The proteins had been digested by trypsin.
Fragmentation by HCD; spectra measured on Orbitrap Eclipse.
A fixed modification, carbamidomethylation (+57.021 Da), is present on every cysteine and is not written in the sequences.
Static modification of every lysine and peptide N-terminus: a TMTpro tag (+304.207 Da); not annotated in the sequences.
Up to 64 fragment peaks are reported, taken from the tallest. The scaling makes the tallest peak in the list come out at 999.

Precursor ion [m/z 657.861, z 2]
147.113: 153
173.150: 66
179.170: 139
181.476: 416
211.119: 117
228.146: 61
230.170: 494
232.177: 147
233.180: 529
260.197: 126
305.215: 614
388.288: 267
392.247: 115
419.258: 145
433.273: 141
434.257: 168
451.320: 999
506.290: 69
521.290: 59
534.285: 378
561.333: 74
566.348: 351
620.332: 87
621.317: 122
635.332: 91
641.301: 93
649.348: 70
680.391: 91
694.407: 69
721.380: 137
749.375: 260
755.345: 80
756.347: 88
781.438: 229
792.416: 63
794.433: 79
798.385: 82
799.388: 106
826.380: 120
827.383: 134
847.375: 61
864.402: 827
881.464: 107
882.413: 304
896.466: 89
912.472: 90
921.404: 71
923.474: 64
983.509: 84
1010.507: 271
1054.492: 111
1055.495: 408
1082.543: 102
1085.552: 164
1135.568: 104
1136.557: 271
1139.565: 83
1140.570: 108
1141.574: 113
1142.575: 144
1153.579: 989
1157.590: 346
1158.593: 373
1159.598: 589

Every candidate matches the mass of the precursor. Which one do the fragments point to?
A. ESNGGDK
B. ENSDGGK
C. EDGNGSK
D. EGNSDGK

Pick A, ESNGGDK. b and y ion matches: 10 for A, 6 for B, 4 for C and 4 for D.

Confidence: near certain
Matched peaks:
305.215,whole tag
434.257,b1+
451.320,y1+
521.290,b2+
566.348,y2+
635.332,b3+
649.348,precursor-NH3++
680.391,y4+
721.380,a5+
749.375,b5+
794.433,y5+
847.375,b6-NH3+
864.402,b6+
881.464,y6+